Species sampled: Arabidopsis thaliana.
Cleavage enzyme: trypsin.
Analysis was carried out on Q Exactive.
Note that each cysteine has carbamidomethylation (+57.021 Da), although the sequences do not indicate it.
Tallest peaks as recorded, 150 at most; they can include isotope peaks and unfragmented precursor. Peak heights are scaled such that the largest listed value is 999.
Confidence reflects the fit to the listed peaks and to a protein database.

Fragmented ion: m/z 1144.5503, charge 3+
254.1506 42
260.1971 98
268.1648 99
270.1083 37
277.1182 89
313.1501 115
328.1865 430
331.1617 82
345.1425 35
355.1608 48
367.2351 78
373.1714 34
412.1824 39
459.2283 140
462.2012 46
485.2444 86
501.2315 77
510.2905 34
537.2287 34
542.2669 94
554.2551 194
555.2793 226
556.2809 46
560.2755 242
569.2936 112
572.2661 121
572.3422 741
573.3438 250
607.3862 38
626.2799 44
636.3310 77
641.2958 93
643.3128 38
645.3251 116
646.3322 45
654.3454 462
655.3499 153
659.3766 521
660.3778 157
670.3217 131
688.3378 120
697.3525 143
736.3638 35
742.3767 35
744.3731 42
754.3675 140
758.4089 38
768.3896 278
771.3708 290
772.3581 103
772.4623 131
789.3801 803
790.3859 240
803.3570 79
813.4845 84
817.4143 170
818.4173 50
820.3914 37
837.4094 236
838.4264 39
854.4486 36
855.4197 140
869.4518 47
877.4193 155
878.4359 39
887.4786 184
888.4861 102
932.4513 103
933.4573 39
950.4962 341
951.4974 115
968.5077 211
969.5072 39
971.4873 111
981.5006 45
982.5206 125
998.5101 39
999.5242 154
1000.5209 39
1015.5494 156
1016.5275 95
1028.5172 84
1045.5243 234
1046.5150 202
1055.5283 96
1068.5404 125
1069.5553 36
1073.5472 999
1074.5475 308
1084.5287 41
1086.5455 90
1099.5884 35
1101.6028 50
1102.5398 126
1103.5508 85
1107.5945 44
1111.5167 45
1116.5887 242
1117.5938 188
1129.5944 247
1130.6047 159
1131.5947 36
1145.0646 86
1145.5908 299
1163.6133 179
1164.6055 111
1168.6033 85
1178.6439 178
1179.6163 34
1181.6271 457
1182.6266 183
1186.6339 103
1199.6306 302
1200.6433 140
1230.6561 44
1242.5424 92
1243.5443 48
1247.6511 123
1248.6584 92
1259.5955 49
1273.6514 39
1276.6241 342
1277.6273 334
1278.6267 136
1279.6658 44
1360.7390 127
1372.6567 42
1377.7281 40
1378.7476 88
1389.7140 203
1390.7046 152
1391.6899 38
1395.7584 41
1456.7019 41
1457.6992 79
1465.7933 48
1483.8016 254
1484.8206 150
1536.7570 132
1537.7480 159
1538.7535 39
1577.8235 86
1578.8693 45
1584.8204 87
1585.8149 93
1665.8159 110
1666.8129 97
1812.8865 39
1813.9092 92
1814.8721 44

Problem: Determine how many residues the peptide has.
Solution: It has 30 residues.

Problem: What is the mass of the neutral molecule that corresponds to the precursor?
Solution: Applying (m/z − 1.00728) × 3 yields 3430.629 Da.

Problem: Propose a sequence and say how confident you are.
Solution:
#1 ATDPGLVYDIGPQEYFEFLCTQDLSPSQLK	99%

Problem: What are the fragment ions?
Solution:
572.3422: y5
659.3766: y6
654.3454: b7
1276.6241: y11
1277.6273: y11 13C
1074.5475: a11
573.3438: y5 13C
1116.5887: y10
1045.5243: b10
555.2793: b6
1389.7140: y12
1117.5938: y10 13C
887.4786: y8
817.4143: b8
1537.7480: y13 13C
660.3778: y6 13C
1015.5494: y9
655.3499: b7 13C
1278.6267: y11 13C2
1536.7570: y13
772.4623: y7
1102.5398: b11
645.3251: internal PGLVYD
313.1501: internal PSQ
1665.8159: y14
932.4513: b9
888.4861: y8 13C
268.1648: internal PGL
260.1971: y2
1666.8129: y14 13C
1103.5508: b11 13C
367.2351: internal PGLV
636.3310: b7-H2O
818.4173: b8 13C
1259.5955: y11-NH3
355.1608: internal PQE
556.2809: b6 13C
646.3322: internal PGLVYD 13C
1372.6567: y12-NH3
1456.7019: b14
1084.5287: b11-H2O
1538.7535: y13 13C2
998.5101: y9-NH3
933.4573: b9 13C
412.1824: internal GPQE
1812.8865: y15
270.1083: b3-H2O
345.1425: internal TQD
1099.5884: y10-NH3

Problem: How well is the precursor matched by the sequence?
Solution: The deviation from the calculated m/z of 1144.5499 is +0.3 ppm.

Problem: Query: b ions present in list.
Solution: b6, b7, b8, b9, b10, b11 and b14.

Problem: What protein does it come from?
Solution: Subtilisin-like protease SBT1.3 (SBT1.3, Q9FLI4), residues 627 to 656; number of other genes with the same peptide: 1.

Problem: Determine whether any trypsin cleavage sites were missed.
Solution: Zero missed sites.